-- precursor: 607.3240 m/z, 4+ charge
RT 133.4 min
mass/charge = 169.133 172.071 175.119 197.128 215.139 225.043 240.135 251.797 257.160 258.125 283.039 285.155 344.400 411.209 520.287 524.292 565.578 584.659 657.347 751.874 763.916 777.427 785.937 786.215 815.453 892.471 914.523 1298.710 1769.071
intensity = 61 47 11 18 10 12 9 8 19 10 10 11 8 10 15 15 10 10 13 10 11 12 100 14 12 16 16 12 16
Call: GNIYPVPDPRFPFLGVHFTPR [0.90]
PTMs: none
Theoretical neutral mass: 2425.2695 Da
Bond coverage: 6 of 20
Fragment annotation: 169.133 internal PV-CO | 172.071 b2 | 175.119 y1 | 197.128 internal PV | 257.160 a3 | 285.155 b3 | 520.287 y4 | 524.292 y13+++ | 657.347 y5 | 777.427 y13-NH3++ | 785.937 y13++

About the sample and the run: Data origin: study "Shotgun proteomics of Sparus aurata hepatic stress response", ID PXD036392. Source organism: Sparus aurata. Digestion enzyme: trypsin. Analysis was carried out on Q Exactive.